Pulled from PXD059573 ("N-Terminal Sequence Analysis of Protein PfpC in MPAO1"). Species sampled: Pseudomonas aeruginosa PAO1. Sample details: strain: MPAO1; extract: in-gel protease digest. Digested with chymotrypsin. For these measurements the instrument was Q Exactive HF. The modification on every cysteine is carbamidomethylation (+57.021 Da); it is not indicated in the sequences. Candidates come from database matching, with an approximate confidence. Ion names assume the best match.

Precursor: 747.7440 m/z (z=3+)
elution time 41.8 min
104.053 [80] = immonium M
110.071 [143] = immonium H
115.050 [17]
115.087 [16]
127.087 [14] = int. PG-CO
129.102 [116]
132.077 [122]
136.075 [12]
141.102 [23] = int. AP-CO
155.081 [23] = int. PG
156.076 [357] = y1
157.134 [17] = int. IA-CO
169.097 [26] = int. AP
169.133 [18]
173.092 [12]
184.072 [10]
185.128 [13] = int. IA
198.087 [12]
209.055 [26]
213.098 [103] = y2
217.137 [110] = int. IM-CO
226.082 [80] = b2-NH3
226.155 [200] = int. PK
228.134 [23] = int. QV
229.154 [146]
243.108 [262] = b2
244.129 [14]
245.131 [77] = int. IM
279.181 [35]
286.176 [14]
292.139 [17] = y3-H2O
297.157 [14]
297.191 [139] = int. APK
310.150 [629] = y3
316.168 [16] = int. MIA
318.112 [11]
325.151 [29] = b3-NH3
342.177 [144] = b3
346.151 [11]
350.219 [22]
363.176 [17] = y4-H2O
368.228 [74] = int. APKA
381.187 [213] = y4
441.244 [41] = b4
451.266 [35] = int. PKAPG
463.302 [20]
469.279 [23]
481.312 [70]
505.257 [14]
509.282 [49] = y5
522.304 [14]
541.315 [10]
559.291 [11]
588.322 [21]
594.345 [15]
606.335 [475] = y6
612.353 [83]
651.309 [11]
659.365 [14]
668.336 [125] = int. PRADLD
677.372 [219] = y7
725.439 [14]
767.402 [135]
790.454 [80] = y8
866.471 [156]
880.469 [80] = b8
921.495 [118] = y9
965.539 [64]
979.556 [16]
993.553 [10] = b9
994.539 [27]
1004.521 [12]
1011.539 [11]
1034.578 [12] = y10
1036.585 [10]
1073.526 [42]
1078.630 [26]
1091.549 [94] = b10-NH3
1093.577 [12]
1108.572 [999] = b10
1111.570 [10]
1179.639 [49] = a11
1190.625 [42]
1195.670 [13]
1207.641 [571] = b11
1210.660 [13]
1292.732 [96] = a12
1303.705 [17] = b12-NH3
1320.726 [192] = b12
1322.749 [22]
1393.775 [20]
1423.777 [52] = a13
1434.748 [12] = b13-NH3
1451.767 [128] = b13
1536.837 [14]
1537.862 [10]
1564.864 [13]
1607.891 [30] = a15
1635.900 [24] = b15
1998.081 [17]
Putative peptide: NQVVPRADLDVIMIAPKAPGH [0.99]
Modified residues: none | Molecular formula: C99H165N29O28S | Theoretical neutral mass: 2240.2100 Da | Explained intensity: 80% | Backbone bonds with an ion: 16 of 20 | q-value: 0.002 | From protein: Ketol-acid reductoisomerase (NADP(+)) (ilvC, Q9HVA2) | Organism: Pseudomonas aeruginosa | Neutral mass: 2240.210 Da | Specificity: one end was not made by the enzyme | Order taken from the database: N1-Q2, P5-D8